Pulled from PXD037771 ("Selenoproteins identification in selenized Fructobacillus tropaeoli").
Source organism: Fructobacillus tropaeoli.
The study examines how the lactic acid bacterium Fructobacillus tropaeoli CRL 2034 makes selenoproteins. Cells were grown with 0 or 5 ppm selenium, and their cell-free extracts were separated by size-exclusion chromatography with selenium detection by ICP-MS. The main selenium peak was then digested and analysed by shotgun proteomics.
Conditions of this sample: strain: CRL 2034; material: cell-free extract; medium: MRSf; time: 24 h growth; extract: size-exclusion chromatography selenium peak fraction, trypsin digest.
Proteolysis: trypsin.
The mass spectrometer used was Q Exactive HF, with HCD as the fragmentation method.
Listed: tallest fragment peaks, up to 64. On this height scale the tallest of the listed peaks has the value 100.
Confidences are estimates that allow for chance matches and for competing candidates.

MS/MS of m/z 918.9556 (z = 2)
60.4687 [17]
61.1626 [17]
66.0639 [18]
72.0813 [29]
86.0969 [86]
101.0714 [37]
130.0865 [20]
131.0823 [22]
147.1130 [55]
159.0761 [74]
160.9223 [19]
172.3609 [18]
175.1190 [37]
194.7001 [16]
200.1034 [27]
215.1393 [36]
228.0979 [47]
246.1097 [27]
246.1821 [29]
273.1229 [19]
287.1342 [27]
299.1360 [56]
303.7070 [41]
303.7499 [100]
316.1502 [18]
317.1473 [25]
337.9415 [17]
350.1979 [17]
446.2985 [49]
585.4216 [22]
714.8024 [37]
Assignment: SASAQEQDSSGMVLSIVK
Confidence in the match: 90%
Monoisotopic mass: 1835.8935 Da | Precursor mass error: +1.7 ppm | Explained intensity: 58% | Cleavages seen: 6 of 17 | Neutral mass: 1835.897 Da
Labelled peaks: 72.0813 Imm-V | 86.0969 Imm-L/I | 101.0714 Imm-Q | 130.0865 y1-NH3 | 131.0823 a2 | 147.1130 y1 | 159.0761 b2 | 200.1034 AQ internal | 228.0979 b3-H2O | 246.1097 b3 | 246.1821 y2 | 287.1342 SAQ internal | 299.1360 b4-H2O | 317.1473 b4 | 446.2985 y4